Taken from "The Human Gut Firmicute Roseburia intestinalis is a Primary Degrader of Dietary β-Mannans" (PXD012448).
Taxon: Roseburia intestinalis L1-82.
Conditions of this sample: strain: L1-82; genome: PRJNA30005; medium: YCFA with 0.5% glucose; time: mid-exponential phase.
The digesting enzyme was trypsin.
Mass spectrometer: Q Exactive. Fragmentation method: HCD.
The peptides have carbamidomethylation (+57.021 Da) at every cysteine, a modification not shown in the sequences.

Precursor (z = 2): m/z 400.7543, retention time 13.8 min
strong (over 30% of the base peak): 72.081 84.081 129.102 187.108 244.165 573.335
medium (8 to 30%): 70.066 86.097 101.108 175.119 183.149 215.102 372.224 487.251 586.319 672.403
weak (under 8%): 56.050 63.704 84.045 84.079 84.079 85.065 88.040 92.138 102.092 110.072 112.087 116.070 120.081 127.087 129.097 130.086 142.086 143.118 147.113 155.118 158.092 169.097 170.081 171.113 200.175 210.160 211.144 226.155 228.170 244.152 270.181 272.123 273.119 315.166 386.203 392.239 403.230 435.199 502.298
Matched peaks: 175.12 y1 | 403.23 y3 | 502.30 y4 | 573.34 y5 | 672.40 y6 | 228.17 b2 | 158.09 y1-17 | 273.12 y2-17 | 386.20 y3-17 | 210.16 b2-18 | 211.14 b2-17 | 101.11 a1 | 200.18 a2 | 392.24 parent-17^2+ | 270.18 int. VAV | 72.08 immonium V | 84.08 immonium K-17 | 86.10 immonium L/I | 88.04 immonium D | 112.09 immonium R-17
Match: KVAVLDR
Estimated confidence: almost certain
Formula: C35H65N11O10; Calculated monoisotopic mass: 799.4916 Da; Matched intensity: 42%; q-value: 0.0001; Source protein: Pyruvate:ferredoxin oxidoreductase (nifJ, C7GD83); Taxon: Roseburia intestinalis; Measured neutral mass: 799.494 Da; Order taken from the database: L5-D6